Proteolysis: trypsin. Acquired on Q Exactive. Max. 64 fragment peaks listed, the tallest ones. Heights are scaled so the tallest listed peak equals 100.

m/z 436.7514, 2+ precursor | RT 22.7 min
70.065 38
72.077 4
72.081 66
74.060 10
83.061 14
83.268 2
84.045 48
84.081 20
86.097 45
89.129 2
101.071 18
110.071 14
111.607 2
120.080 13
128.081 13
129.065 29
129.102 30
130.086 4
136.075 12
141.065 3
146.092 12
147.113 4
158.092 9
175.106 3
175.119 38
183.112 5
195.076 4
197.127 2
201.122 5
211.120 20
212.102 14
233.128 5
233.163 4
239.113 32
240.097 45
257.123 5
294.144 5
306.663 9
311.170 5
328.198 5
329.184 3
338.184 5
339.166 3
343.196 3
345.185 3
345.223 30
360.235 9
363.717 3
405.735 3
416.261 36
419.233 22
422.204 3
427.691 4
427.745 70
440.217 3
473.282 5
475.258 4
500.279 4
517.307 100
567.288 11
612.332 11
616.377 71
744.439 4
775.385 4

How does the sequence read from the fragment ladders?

Given a precursor m/z of 436.7514 and a charge of 2+, the neutral mass equals 871.488 Da.

We read the y series from the C-terminus, starting from water plus a proton (19.018):
y1 175.119: +156.101 = R
y3 345.223: +170.104 = a gap that may be A + V, or G + L/I (this step gives no order)
y4 416.261: +71.038 = A
y5 517.307: +101.046 = T
y6 616.377: +99.070 = V
y7 744.439: +128.062 = Q
What is left from the last y ion to MH+: 128.06 = Q

Combined: QQVTA[gap 170.104]R. These steps give only the mass of each gap.

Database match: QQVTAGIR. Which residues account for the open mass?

The gap of 170.104 is GI, calculated 170.106.
Calculated mass 871.488 Da; observed 871.488 Da.

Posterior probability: 0.99
Assigned peaks: imm. V at 72.081 | imm. T at 74.060 | imm. Q-NH3 at 84.045 | imm. L/I at 86.097 | a1 at 101.071 | internal AG at 129.065 | y1-NH3 at 158.092 | y1 at 175.119 | internal VT-H2O at 183.112 | internal VT at 201.122 | b2-H2O at 239.113 | b2-NH3 at 240.097 | b2 at 257.123 | internal QVT-H2O at 311.170 | a3 at 328.198 | internal QVT at 329.184 | b3-H2O at 338.184 | b3-NH3 at 339.166 | internal TAGI at 343.196 | y3 at 345.223 | y7-H2O^2 at 363.717 | y4 at 416.261 | precursor-H2O^2 at 427.745 | b4-NH3 at 440.217 | y5-NH3 at 500.279 | y5 at 517.307 | b6-H2O at 567.288 | y6 at 616.377 | y7 at 744.439